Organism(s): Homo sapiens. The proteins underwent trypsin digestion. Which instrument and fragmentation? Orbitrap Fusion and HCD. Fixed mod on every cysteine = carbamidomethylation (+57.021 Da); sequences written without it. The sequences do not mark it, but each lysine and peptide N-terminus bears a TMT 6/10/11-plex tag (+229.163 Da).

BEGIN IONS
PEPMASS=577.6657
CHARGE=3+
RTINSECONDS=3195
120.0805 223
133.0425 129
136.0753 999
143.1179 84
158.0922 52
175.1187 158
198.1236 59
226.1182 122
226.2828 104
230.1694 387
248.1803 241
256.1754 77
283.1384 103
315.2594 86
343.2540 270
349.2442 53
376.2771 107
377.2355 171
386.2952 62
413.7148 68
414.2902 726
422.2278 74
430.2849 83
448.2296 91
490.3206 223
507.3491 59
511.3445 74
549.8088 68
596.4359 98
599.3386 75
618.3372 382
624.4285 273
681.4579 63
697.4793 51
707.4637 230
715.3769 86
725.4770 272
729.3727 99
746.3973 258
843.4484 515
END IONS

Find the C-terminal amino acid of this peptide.
Arginine (R)

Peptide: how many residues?
The peptide is 14 residues long.

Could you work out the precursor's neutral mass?
1729.975 Da, from (m/z − 1.00728) × 3.

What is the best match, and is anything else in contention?
LAPITYPQGLAMAR (high)

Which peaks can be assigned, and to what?
136.0753 imm Y, 158.0922 y1-17, 175.1187 y1, 198.1236 PQ-28 internal, 226.1182 PQ internal, 230.1694 intact tag, 283.1384 PQG internal, 315.2594 a1, 343.2540 b1, 386.2952 a2, 413.7148 y8-17(2+), 414.2902 b2, 422.2278 y8(2+), 448.2296 y4, 511.3445 b3, 596.4359 a4, 618.3372 y6, 624.4285 b4, 697.4793 a5, 707.4637 b5-18, 725.4770 b5, 729.3727 y7-17, 746.3973 y7, 843.4484 y8

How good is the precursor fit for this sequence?
That is an error of 0.0 ppm, since the calculated m/z is 577.6657.

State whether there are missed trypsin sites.
Missed sites: 0.